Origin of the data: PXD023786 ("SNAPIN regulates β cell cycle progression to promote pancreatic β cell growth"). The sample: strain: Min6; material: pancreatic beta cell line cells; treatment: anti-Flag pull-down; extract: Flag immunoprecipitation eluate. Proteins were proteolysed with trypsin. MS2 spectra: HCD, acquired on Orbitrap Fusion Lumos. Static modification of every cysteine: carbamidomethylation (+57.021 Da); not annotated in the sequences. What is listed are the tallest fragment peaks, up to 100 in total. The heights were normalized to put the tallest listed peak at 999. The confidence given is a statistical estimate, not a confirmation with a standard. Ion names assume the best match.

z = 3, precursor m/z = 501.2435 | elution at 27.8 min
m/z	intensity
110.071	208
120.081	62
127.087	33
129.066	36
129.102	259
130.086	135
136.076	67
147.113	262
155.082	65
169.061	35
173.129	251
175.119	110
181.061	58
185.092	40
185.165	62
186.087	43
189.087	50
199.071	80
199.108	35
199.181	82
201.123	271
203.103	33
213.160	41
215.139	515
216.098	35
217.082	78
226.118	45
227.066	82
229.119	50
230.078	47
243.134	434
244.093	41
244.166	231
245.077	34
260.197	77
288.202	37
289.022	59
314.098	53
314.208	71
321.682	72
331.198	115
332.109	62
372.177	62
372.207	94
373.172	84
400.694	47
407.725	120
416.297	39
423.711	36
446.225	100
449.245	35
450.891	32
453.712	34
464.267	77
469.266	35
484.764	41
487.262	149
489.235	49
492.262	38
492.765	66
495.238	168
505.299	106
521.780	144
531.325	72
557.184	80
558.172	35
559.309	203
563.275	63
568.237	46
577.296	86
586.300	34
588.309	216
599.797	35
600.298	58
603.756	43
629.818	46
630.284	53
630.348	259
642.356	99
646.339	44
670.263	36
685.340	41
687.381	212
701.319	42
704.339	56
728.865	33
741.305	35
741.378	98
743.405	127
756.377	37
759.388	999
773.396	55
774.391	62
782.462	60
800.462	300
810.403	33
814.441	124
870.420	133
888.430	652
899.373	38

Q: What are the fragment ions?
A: 147.113 (y1), 260.197 (y2), 505.299 (y5), 642.356 (y6), 321.682 (y6(2+)), 743.405 (y7), 372.207 (y7(2+)), 814.441 (y8), 407.725 (y8(2+)), 464.267 (y9(2+)), 521.780 (y10(2+)), 586.300 (y11(2+)), 629.818 (y12(2+)), 244.093 (b2), 129.102 (y1-H2O), 130.086 (y1-NH3), 314.208 (y3-NH3), 201.123 (y4-NH3(2+)), 577.296 (y11-H2O(2+)), 227.066 (b2-NH3), 314.098 (b3-NH3), 557.184 (b5-H2O), 558.172 (b5-NH3), 670.263 (b6-H2O), 741.305 (b7-H2O), 216.098 (a2), 495.238 (precursor-H2O(3+)), 332.109 (internal-DSE), 110.071 (immonium H)

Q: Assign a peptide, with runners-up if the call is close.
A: QDSEDLATHSSALK
ID confidence: 99%

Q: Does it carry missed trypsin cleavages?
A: None present.

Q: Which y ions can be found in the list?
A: y1, y2, y5, y6, y7, y8, y9, y10, y11 and y12.

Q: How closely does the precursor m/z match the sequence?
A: Since the calculated m/z is 501.2425, the error works out to +2.0 ppm.